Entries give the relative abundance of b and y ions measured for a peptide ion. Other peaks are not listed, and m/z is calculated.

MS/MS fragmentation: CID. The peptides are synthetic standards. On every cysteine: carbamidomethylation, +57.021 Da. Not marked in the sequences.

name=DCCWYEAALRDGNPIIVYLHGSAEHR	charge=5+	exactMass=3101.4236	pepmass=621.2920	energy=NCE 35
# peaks
mass_to_charge:427.895; RelativeIntensity:60; ion:y11^3 / mass_to_charge:453.731; RelativeIntensity:10; ion:y8^2 / mass_to_charge:497.940; RelativeIntensity:100; ion:y13^3 / mass_to_charge:535.262; RelativeIntensity:60; ion:y9^2 / mass_to_charge:535.955; RelativeIntensity:10; ion:y14^3
mass_to_charge:554.962; RelativeIntensity:10; ion:y15^3 / mass_to_charge:593.304; RelativeIntensity:80; ion:y16^3 / mass_to_charge:599.290; RelativeIntensity:260; ion:y5 / mass_to_charge:641.339; RelativeIntensity:1000; ion:y11^2 / mass_to_charge:656.311; RelativeIntensity:20; ion:y6
mass_to_charge:663.274; RelativeIntensity:20; ion:b10^2 / mass_to_charge:683.033; RelativeIntensity:50; ion:y18^3 / mass_to_charge:697.881; RelativeIntensity:20; ion:y12^2 / mass_to_charge:706.712; RelativeIntensity:50; ion:y19^3 / mass_to_charge:730.391; RelativeIntensity:80; ion:y20^3
mass_to_charge:746.407; RelativeIntensity:30; ion:y13^2 / mass_to_charge:749.298; RelativeIntensity:10; ion:b12^2 / mass_to_charge:773.405; RelativeIntensity:10; ion:y21^3 / mass_to_charge:785.238; RelativeIntensity:20; ion:b5 / mass_to_charge:793.370; RelativeIntensity:20; ion:y7
mass_to_charge:806.319; RelativeIntensity:540; ion:b13^2 / mass_to_charge:854.846; RelativeIntensity:70; ion:b14^2 / mass_to_charge:911.388; RelativeIntensity:60; ion:b15^2 / mass_to_charge:914.281; RelativeIntensity:10; ion:b6

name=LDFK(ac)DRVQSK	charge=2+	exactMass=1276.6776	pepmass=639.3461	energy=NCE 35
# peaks
mass_to_charge:229.118; RelativeIntensity:10; ion:b2 / mass_to_charge:234.145; RelativeIntensity:60; ion:y2 / mass_to_charge:362.203; RelativeIntensity:20; ion:y3 / mass_to_charge:376.187; RelativeIntensity:10; ion:b3 / mass_to_charge:409.214; RelativeIntensity:10; ion:b6^2
mass_to_charge:451.756; RelativeIntensity:30; ion:y7^2 / mass_to_charge:458.748; RelativeIntensity:20; ion:b7^2 / mass_to_charge:461.272; RelativeIntensity:30; ion:y4 / mass_to_charge:522.777; RelativeIntensity:10; ion:b8^2 / mass_to_charge:525.291; RelativeIntensity:1000; ion:y8^2
mass_to_charge:546.292; RelativeIntensity:120; ion:b4 / mass_to_charge:566.293; RelativeIntensity:10; ion:b9^2 / mass_to_charge:582.804; RelativeIntensity:130; ion:y9^2 / mass_to_charge:617.373; RelativeIntensity:210; ion:y5 / mass_to_charge:661.319; RelativeIntensity:70; ion:b5
mass_to_charge:732.400; RelativeIntensity:120; ion:y6 / mass_to_charge:817.420; RelativeIntensity:60; ion:b6 / mass_to_charge:902.505; RelativeIntensity:60; ion:y7 / mass_to_charge:916.489; RelativeIntensity:100; ion:b7 / mass_to_charge:1044.547; RelativeIntensity:200; ion:b8
mass_to_charge:1049.574; RelativeIntensity:30; ion:y8 / mass_to_charge:1131.579; RelativeIntensity:90; ion:b9

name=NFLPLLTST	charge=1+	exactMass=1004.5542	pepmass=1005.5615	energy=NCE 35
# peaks
mass_to_charge:375.203; RelativeIntensity:40; ion:b3 / mass_to_charge:421.229; RelativeIntensity:30; ion:y4 / mass_to_charge:472.255; RelativeIntensity:20; ion:b4 / mass_to_charge:585.340; RelativeIntensity:120; ion:b5 / mass_to_charge:631.366; RelativeIntensity:1000; ion:y6
mass_to_charge:698.424; RelativeIntensity:600; ion:b6 / mass_to_charge:744.450; RelativeIntensity:250; ion:y7 / mass_to_charge:799.471; RelativeIntensity:540; ion:b7 / mass_to_charge:886.503; RelativeIntensity:480; ion:b8 / mass_to_charge:891.519; RelativeIntensity:40; ion:y8

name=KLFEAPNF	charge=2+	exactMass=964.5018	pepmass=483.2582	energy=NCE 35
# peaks
mass_to_charge:166.086; RelativeIntensity:200; ion:y1 / mass_to_charge:242.186; RelativeIntensity:50; ion:b2 / mass_to_charge:280.129; RelativeIntensity:60; ion:y2 / mass_to_charge:343.697; RelativeIntensity:10; ion:b6^2 / mass_to_charge:377.182; RelativeIntensity:840; ion:y3
mass_to_charge:389.255; RelativeIntensity:150; ion:b3 / mass_to_charge:400.719; RelativeIntensity:80; ion:b7^2 / mass_to_charge:448.219; RelativeIntensity:540; ion:y4 / mass_to_charge:518.297; RelativeIntensity:520; ion:b4 / mass_to_charge:577.262; RelativeIntensity:100; ion:y5
mass_to_charge:589.334; RelativeIntensity:1000; ion:b5 / mass_to_charge:686.387; RelativeIntensity:70; ion:b6 / mass_to_charge:724.330; RelativeIntensity:90; ion:y6 / mass_to_charge:800.430; RelativeIntensity:590; ion:b7

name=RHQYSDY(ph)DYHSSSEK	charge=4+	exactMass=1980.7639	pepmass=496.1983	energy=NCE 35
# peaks
mass_to_charge:147.113; RelativeIntensity:30; ion:y1 / mass_to_charge:211.617; RelativeIntensity:80; ion:b3^2 / mass_to_charge:276.155; RelativeIntensity:10; ion:y2 / mass_to_charge:293.148; RelativeIntensity:110; ion:b4^2 / mass_to_charge:294.167; RelativeIntensity:190; ion:b2
mass_to_charge:336.664; RelativeIntensity:60; ion:b5^2 / mass_to_charge:337.659; RelativeIntensity:90; ion:y6^2 / mass_to_charge:363.187; RelativeIntensity:10; ion:y3 / mass_to_charge:394.178; RelativeIntensity:120; ion:b6^2 / mass_to_charge:419.190; RelativeIntensity:1000; ion:y7^2
mass_to_charge:422.226; RelativeIntensity:170; ion:b3 / mass_to_charge:437.491; RelativeIntensity:10; ion:y10^3 / mass_to_charge:450.219; RelativeIntensity:50; ion:y4 / mass_to_charge:466.501; RelativeIntensity:60; ion:y11^3 / mass_to_charge:476.704; RelativeIntensity:210; ion:y8^2
mass_to_charge:482.514; RelativeIntensity:140; ion:b10^3 / mass_to_charge:511.525; RelativeIntensity:20; ion:b11^3 / mass_to_charge:515.693; RelativeIntensity:50; ion:b7^2 / mass_to_charge:520.856; RelativeIntensity:30; ion:y12^3 / mass_to_charge:537.251; RelativeIntensity:240; ion:y5
mass_to_charge:540.535; RelativeIntensity:10; ion:b12^3 / mass_to_charge:563.542; RelativeIntensity:60; ion:y13^3 / mass_to_charge:569.546; RelativeIntensity:20; ion:b13^3 / mass_to_charge:573.206; RelativeIntensity:930; ion:b8^2 / mass_to_charge:585.289; RelativeIntensity:80; ion:b4
mass_to_charge:598.219; RelativeIntensity:90; ion:y9^2 / mass_to_charge:609.228; RelativeIntensity:10; ion:y14^3 / mass_to_charge:612.560; RelativeIntensity:100; ion:b14^3 / mass_to_charge:654.738; RelativeIntensity:10; ion:b9^2 / mass_to_charge:655.732; RelativeIntensity:140; ion:y10^2
mass_to_charge:672.321; RelativeIntensity:30; ion:b5 / mass_to_charge:674.310; RelativeIntensity:30; ion:y6 / mass_to_charge:699.248; RelativeIntensity:290; ion:y11^2 / mass_to_charge:723.267; RelativeIntensity:20; ion:b10^2 / mass_to_charge:780.780; RelativeIntensity:70; ion:y12^2
mass_to_charge:787.348; RelativeIntensity:20; ion:b6 / mass_to_charge:810.299; RelativeIntensity:10; ion:b12^2 / mass_to_charge:837.374; RelativeIntensity:20; ion:y7 / mass_to_charge:844.809; RelativeIntensity:40; ion:y13^2

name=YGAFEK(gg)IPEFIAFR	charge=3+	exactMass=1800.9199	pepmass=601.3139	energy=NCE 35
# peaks
mass_to_charge:221.092; RelativeIntensity:20; ion:b2 / mass_to_charge:292.129; RelativeIntensity:20; ion:b3 / mass_to_charge:322.187; RelativeIntensity:20; ion:y2 / mass_to_charge:327.192; RelativeIntensity:10; ion:y5^2 / mass_to_charge:393.224; RelativeIntensity:80; ion:y3
mass_to_charge:405.693; RelativeIntensity:10; ion:b6^2 / mass_to_charge:439.198; RelativeIntensity:50; ion:b4 / mass_to_charge:440.240; RelativeIntensity:1000; ion:y7^2 / mass_to_charge:462.235; RelativeIntensity:60; ion:b7^2 / mass_to_charge:496.782; RelativeIntensity:40; ion:y8^2
mass_to_charge:506.309; RelativeIntensity:80; ion:y4 / mass_to_charge:510.761; RelativeIntensity:30; ion:b8^2 / mass_to_charge:568.240; RelativeIntensity:80; ion:b5 / mass_to_charge:575.282; RelativeIntensity:130; ion:b9^2 / mass_to_charge:617.851; RelativeIntensity:30; ion:y9^2
mass_to_charge:648.817; RelativeIntensity:30; ion:b10^2 / mass_to_charge:653.377; RelativeIntensity:120; ion:y5 / mass_to_charge:682.372; RelativeIntensity:30; ion:y10^2 / mass_to_charge:705.359; RelativeIntensity:30; ion:b11^2 / mass_to_charge:755.906; RelativeIntensity:30; ion:y11^2
mass_to_charge:782.420; RelativeIntensity:50; ion:y6 / mass_to_charge:791.425; RelativeIntensity:30; ion:y12^2 / mass_to_charge:810.378; RelativeIntensity:60; ion:b6 / mass_to_charge:814.411; RelativeIntensity:20; ion:b13^2 / mass_to_charge:819.936; RelativeIntensity:20; ion:y13^2
mass_to_charge:879.472; RelativeIntensity:250; ion:y7 / mass_to_charge:923.462; RelativeIntensity:310; ion:b7 / mass_to_charge:992.556; RelativeIntensity:10; ion:y8

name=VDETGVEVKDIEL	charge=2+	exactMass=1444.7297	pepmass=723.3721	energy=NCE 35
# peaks
mass_to_charge:215.103; RelativeIntensity:30; ion:b2 / mass_to_charge:261.145; RelativeIntensity:80; ion:y2 / mass_to_charge:344.145; RelativeIntensity:40; ion:b3 / mass_to_charge:374.229; RelativeIntensity:20; ion:y3 / mass_to_charge:445.193; RelativeIntensity:60; ion:b4
mass_to_charge:472.769; RelativeIntensity:30; ion:y8^2 / mass_to_charge:489.255; RelativeIntensity:20; ion:y4 / mass_to_charge:502.214; RelativeIntensity:100; ion:b5 / mass_to_charge:536.761; RelativeIntensity:90; ion:b10^2 / mass_to_charge:551.803; RelativeIntensity:20; ion:y10^2
mass_to_charge:593.304; RelativeIntensity:170; ion:b11^2 / mass_to_charge:601.283; RelativeIntensity:320; ion:b6 / mass_to_charge:616.324; RelativeIntensity:70; ion:y11^2 / mass_to_charge:617.350; RelativeIntensity:420; ion:y5 / mass_to_charge:657.825; RelativeIntensity:890; ion:b12^2
mass_to_charge:673.838; RelativeIntensity:20; ion:y12^2 / mass_to_charge:716.419; RelativeIntensity:100; ion:y6 / mass_to_charge:730.325; RelativeIntensity:110; ion:b7 / mass_to_charge:829.394; RelativeIntensity:300; ion:b8 / mass_to_charge:845.461; RelativeIntensity:520; ion:y7
mass_to_charge:944.530; RelativeIntensity:110; ion:y8 / mass_to_charge:957.489; RelativeIntensity:60; ion:b9 / mass_to_charge:1001.551; RelativeIntensity:250; ion:y9 / mass_to_charge:1072.516; RelativeIntensity:160; ion:b10 / mass_to_charge:1102.599; RelativeIntensity:120; ion:y10
mass_to_charge:1185.600; RelativeIntensity:1000; ion:b11 / mass_to_charge:1231.642; RelativeIntensity:30; ion:y11 / mass_to_charge:1314.642; RelativeIntensity:140; ion:b12 / mass_to_charge:1346.669; RelativeIntensity:10; ion:y12